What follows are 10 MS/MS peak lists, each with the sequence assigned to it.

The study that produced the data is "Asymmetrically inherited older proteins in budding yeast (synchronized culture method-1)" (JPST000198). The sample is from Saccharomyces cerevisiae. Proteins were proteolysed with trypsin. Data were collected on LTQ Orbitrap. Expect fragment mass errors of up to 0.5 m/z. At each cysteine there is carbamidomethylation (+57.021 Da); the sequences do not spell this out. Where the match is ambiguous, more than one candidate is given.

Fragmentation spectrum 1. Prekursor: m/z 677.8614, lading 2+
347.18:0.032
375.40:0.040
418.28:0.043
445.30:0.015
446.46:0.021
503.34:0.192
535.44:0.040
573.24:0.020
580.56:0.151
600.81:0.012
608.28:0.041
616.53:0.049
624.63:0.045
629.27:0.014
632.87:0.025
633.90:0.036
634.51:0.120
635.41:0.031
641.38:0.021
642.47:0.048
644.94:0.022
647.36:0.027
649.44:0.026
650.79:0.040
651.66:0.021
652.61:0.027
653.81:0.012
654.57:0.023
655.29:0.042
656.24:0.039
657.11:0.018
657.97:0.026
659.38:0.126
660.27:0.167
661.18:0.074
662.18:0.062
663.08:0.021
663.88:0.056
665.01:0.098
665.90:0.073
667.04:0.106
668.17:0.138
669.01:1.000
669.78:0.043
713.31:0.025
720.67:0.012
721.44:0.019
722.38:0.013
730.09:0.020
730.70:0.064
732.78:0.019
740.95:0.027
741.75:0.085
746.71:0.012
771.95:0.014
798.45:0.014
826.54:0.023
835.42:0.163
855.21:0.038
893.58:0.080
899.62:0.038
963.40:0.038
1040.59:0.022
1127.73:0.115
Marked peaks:
y3 +SLR	375.40
y4 +A	446.46
y5 +G	503.34
y6 +I	616.53
y8 +YN	893.58
y9 +F	1040.59
y10 +S	1127.73
b4-NH3	445.30
b6-H2O	721.44
b7-NH3	835.42
precursor-H2O^2	669.01
ID: QVSFYNIGASLR
Certainty: 0.99

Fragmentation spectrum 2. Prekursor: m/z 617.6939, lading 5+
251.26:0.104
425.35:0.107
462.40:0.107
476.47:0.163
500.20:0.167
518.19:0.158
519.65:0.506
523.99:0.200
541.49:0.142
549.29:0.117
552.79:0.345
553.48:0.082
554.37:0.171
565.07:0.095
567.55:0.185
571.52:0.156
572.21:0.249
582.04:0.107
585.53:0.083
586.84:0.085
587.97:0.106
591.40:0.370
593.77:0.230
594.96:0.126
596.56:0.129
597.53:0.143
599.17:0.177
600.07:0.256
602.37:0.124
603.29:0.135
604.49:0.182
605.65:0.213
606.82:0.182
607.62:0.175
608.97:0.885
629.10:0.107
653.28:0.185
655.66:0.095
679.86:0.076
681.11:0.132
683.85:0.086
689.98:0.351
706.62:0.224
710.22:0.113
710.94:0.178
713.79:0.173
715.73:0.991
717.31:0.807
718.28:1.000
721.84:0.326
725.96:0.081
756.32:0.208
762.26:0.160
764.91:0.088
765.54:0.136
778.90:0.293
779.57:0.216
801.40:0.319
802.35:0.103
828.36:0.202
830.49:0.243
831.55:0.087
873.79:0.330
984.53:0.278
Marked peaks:
y4	476.47
y5 +D	591.40
y7 +PI	801.40
y13^2	764.91
y18^3	721.84
y22^3	873.79
b8^2	462.40
b13^3	519.65
b14^2 +V	828.36
b14^3	552.79
b17^3 +PFH	679.86
b13^2 or y20^3	778.90
y7+i	802.35
ID: SEIHHFGDIGYYHVPFHSCPIDTSIR
Certainty: 0.99

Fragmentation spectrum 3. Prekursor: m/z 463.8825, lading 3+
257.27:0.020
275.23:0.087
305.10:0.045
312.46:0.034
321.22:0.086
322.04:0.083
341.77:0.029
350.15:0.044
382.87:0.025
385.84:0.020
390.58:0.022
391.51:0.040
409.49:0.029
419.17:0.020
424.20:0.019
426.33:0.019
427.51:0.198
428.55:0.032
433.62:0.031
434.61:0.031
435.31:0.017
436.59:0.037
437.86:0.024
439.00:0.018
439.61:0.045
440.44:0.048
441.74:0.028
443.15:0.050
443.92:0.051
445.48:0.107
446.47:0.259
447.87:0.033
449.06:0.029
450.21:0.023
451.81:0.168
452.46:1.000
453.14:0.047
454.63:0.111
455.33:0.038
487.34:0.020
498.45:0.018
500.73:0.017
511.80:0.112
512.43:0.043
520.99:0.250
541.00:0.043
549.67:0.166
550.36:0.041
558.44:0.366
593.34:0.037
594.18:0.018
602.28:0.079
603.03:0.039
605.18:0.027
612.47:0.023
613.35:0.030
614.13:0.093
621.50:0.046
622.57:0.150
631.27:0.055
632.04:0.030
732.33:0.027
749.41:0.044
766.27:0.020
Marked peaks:
y2 +KK	275.23
y5^2 +HND	321.22
y7^2 +FD	452.46
y8^2 +H	520.99
b2 +WY	350.15
b5 +HFD	749.41
b8^2 +HND	558.44
b9^2 +K	622.57
y8-H2O^2	511.80
b8-NH3^2 or b8-H2O^2	549.67
ID: WYHFDHNDKK
Certainty: 0.99

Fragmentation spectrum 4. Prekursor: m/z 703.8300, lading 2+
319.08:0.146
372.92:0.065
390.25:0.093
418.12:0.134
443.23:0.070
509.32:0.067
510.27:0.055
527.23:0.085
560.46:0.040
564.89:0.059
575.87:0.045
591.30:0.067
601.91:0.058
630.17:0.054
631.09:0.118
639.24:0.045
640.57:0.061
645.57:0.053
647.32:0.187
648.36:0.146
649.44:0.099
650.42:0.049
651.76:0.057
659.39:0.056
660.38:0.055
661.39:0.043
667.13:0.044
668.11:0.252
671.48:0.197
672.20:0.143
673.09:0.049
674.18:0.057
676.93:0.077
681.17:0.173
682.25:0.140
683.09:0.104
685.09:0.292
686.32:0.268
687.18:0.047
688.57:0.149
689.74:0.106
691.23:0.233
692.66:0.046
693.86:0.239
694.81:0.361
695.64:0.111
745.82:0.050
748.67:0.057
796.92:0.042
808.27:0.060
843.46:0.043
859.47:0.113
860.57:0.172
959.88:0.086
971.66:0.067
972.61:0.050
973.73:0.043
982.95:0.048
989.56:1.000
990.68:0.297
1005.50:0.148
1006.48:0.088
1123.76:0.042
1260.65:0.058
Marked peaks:
y4	560.46
y5 +N	674.18
y8 +PFA	989.56
y10^2 +NV	601.91
b3 +M[Oxidation]GN	319.08
b4 +V	418.12
b11	1260.65
a4	390.25
precursor-H2O^2	694.81
y8+i	990.68
ID: M[Oxidation]GNVPFANEFHK
Certainty: 0.99

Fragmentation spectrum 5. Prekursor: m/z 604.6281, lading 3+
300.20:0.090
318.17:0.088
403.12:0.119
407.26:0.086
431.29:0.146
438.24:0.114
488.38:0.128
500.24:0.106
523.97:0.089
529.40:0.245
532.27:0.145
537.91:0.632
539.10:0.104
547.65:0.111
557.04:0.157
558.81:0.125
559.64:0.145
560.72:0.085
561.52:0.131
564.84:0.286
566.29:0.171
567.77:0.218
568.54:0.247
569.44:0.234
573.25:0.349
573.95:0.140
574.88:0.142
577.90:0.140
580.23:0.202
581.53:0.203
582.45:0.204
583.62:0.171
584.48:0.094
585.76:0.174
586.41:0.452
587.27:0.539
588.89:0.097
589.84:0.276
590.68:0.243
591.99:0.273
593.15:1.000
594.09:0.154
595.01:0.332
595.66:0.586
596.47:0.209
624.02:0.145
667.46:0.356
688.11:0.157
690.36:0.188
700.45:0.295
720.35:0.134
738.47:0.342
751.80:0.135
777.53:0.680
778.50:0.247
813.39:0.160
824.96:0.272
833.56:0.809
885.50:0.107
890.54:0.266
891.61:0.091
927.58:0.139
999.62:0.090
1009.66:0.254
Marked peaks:
y4	566.29
y5 +T	667.46
y6 +A	738.47
y7 +F	885.50
y8 +N	999.62
y8^2	500.24
y9^2 +L	557.04
b6	700.45
b7 +L	813.39
b7^2	407.26
b8 +N	927.58
b9^2 +F	537.91
b10^2 +A	573.25
b11^2 +T	624.02
b14^2 +QQY	833.56
y3 or b4	438.24
y11^2 or b12^2	688.11
ID: HEGNYVLNFATQQYK
Certainty: 0.99

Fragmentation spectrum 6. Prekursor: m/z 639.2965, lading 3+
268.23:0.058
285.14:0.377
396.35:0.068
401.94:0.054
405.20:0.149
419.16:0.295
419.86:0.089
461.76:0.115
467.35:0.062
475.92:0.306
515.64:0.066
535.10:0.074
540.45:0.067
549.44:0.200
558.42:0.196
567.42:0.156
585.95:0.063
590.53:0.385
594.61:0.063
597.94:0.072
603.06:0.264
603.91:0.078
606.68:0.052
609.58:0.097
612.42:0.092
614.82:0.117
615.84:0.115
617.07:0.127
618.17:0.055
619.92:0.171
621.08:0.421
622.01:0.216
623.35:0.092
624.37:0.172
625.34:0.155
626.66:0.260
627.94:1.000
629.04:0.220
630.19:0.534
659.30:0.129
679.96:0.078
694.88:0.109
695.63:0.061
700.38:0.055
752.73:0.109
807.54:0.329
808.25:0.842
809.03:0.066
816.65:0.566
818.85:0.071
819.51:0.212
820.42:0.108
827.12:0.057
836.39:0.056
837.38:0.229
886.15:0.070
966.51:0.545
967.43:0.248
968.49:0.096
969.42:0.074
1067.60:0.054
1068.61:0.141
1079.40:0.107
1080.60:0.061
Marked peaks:
y5	558.42
y6 +T	659.30
y7 +C	819.51
y8 +F	966.51
y12^2	694.88
y13^2 +D	752.73
y14^2 +Q	816.65
y15^3 +H	590.53
b2 +FH	285.14
b6	700.38
b7 +H	837.38
b8^2 +I	475.92
b9^2 +F	549.44
b11^2 +CT	679.96
y14-H2O^2	807.54
y7+i	820.42
y8+i	967.43
ID: FHQDDGHIFCTPSQVK
Certainty: 0.99

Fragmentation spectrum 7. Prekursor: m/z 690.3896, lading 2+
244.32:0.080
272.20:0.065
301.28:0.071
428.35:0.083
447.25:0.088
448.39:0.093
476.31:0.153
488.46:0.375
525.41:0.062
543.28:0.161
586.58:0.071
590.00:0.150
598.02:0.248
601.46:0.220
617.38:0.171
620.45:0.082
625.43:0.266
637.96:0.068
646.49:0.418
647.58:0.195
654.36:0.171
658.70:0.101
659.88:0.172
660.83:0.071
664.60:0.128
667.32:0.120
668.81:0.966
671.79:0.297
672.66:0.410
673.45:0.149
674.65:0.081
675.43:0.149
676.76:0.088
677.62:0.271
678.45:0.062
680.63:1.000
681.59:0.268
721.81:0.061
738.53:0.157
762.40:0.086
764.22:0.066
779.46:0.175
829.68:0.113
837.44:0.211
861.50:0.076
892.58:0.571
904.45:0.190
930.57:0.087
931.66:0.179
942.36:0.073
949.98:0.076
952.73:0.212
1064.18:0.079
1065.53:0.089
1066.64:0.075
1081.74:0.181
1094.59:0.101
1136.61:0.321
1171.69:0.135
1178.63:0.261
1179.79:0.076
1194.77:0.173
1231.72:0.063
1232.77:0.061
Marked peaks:
y2 +PK	244.32
y4 +PF	488.46
y5 +L	601.46
y6 +H	738.53
y7 +V	837.44
y8 +D	952.73
y9 +E	1081.74
y10 +L	1194.77
y10^2	598.02
b4	428.35
b5 +D	543.28
b7 +VH	779.46
b8 +L	892.58
b10 +PF	1136.61
b5-H2O	525.41
b6-NH3	625.43
b7-NH3	762.40
ID: GKLEDVHLPFPK
Certainty: 0.99

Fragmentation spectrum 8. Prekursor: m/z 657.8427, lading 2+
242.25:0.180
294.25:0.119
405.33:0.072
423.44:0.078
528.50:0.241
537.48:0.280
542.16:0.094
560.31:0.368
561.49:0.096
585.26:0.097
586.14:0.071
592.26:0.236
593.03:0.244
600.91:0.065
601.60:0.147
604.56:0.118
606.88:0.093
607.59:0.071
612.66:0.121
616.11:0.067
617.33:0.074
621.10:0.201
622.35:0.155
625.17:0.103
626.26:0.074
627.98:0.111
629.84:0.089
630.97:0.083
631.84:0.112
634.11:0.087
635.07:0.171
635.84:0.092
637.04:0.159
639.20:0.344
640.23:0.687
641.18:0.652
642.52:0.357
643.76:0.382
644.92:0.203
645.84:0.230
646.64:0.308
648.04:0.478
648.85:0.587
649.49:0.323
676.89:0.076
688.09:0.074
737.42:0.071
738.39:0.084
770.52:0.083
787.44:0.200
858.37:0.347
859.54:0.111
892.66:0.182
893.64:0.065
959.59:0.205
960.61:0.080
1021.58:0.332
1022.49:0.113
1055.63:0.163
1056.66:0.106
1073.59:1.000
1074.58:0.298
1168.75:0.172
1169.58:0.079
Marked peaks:
y2 +FK	294.25
y3 +E	423.44
y4 +H	560.31
y6 +QV	787.44
y7 +A	858.37
y8 +T	959.59
y9 +N	1073.59
y9^2	537.48
y10^2 +Q	601.60
b2 +IQ	242.25
b8	892.66
b9 +E	1021.58
b10 +F	1168.75
y3-H2O	405.33
y9-H2O	1055.63
b7-H2O	737.42
b7-NH3	738.39
y9-H2O^2 or b5	528.50
precursor-H2O^2	648.85
y4+i	561.49
y7+i	859.54
b8+i	893.64
y8+i	960.61
b9+i	1022.49
y9-H2O+i	1056.66
y9+i	1074.58
b10+i	1169.58
ID: IQNTAQVHEFK
Certainty: 0.99

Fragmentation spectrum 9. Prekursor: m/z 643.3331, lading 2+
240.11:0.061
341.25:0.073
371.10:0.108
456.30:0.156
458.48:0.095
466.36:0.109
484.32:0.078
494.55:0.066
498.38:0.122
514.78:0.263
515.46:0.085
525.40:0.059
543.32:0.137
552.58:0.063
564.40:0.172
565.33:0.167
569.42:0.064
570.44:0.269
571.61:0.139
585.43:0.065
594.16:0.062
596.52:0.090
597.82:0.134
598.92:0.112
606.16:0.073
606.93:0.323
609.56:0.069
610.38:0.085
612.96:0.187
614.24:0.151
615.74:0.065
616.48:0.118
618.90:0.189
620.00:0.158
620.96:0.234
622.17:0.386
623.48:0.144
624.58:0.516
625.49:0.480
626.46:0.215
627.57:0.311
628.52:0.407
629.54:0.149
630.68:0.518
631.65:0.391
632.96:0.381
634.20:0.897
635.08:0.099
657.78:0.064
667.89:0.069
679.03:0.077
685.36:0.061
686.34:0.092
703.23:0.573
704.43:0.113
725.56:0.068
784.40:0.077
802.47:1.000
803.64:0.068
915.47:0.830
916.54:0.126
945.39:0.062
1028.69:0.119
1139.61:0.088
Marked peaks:
y3 +GHK	341.25
y4 +D	456.30
y5 +S	543.32
y6 +C	703.23
y7 +V	802.47
y8 +I	915.47
y8^2	458.48
y9 +I	1028.69
y9^2	514.78
y10^2 +V	564.40
b4	371.10
b5 +I	484.32
b9	945.39
b11 +GH	1139.61
b11^2	570.44
y5-H2O	525.40
y6-H2O	685.36
y6-NH3	686.34
y7-H2O	784.40
b3-H2O	240.11
b5-H2O	466.36
b7-H2O	725.56
precursor-H2O^2	634.20
y7+i	803.64
y8+i	916.54
ID: GTVIIVCSDGHK
Certainty: 0.99

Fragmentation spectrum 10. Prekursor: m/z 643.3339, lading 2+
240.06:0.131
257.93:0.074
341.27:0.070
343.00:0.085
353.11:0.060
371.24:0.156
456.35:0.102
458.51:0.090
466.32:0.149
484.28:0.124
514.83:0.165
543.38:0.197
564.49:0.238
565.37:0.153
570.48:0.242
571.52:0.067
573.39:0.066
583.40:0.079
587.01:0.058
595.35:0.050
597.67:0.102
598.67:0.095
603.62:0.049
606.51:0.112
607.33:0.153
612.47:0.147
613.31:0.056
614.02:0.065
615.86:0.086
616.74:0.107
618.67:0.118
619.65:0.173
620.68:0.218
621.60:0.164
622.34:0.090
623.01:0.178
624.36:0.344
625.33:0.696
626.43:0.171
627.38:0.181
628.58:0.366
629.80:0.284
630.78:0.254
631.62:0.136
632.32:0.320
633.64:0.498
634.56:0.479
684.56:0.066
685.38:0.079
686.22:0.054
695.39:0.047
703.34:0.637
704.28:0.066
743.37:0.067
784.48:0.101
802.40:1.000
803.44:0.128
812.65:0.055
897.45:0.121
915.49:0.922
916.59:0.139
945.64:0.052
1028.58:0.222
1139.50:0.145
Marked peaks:
y3 +GHK	341.27
y5 +SD	543.38
y6 +C	703.34
y7 +V	802.40
y8 +I	915.49
y8^2	458.51
y9 +I	1028.58
y9^2	514.83
y10^2 +V	564.49
b4	371.24
b5 +I	484.28
b6 +V	583.40
b7 +C	743.37
b9 +SD	945.64
b11 +GH	1139.50
b11^2	570.48
y6-H2O	685.38
y8-H2O	897.45
b5-H2O	466.32
y4 or a5	456.35
y6+i	704.28
y7+i	803.44
y8+i	916.59
ID: GTVIIVCSDGHK
Certainty: 0.99